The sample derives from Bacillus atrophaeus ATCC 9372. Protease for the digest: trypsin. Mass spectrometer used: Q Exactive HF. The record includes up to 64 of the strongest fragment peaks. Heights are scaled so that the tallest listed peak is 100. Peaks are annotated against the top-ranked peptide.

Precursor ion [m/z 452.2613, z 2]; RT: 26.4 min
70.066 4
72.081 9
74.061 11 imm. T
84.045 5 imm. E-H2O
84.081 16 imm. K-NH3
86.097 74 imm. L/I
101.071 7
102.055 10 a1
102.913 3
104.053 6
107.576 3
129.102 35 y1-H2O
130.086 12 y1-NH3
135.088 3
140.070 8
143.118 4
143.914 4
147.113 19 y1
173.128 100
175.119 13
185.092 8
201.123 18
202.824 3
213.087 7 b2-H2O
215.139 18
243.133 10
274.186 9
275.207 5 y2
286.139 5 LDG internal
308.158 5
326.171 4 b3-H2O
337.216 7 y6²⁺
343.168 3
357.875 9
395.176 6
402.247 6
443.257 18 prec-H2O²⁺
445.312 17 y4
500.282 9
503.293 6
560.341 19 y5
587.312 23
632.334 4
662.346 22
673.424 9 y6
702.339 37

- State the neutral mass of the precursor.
  Multiplying (m/z − 1.00728) by 2 gives a neutral mass of 902.508 Da.

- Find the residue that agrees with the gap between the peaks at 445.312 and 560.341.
  The spacing of 115.029 matches aspartate (D), whose residue mass is 115.027.

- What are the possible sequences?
    ETLDGLKK (0.99)

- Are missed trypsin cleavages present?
  1, C-terminal to K7.